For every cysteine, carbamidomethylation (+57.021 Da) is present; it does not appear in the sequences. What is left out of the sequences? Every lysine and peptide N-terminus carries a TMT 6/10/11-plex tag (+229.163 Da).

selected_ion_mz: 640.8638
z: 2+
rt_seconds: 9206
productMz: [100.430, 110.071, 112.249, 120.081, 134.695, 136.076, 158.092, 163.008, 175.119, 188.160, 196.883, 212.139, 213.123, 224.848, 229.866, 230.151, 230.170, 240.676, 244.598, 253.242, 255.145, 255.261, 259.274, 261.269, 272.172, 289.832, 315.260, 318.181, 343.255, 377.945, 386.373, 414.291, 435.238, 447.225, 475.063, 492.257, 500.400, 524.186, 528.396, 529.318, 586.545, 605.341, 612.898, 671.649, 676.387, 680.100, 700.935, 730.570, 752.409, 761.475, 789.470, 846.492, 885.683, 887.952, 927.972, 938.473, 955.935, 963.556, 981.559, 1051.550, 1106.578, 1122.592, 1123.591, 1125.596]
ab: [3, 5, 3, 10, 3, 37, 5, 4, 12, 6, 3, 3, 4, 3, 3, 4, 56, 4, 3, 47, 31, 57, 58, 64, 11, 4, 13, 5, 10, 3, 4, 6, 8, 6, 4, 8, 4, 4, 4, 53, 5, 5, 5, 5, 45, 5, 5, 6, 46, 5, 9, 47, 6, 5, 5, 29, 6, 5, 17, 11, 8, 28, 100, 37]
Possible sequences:
* LADFIGYPR (confident)
Modifications: only the fixed ones
Precursor error: +0.2 ppm
Explained intensity: 45%
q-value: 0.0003
Protein: Amine sulfotransferase (MGAL_10B017526, A0A8B6EVB8)
Protein's organism: Mytilus galloprovincialis
Precursor neutral mass: 1279.713 Da
Order not shown by the fragments: none
Fragment matches: 120.081 = immonium F | 136.076 = immonium Y | 158.092 = y1-NH3 | 175.119 = y1 | 230.170 = intact tag | 255.145 = y2-NH3 | 272.172 = y2 | 315.260 = a1 | 318.181 = FIG internal | 343.255 = b1 | 414.291 = b2 | 435.238 = y3 | 447.225 = ADFI internal | 492.257 = y4 | 529.318 = b3 | 605.341 = y5 | 676.387 = b4 | 752.409 = y6 | 761.475 = a5 | 789.470 = b5 | 846.492 = b6 | 938.473 = y8

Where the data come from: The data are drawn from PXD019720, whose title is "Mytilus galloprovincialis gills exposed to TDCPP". Sample organism: Mytilus galloprovincialis. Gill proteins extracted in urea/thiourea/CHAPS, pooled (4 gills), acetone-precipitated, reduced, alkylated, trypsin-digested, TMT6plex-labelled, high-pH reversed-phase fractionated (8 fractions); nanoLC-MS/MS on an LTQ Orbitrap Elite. Sample details: run type: fraction series; material: gills; mixed conditions: control, solvent control (acetone) and TDCPP 10 µg/L at 7 and 28 days; extract: high pH reversed-phase peptide fraction; fraction: fraction 6. The proteins underwent trypsin digestion. The peptides were measured on LTQ Orbitrap Elite.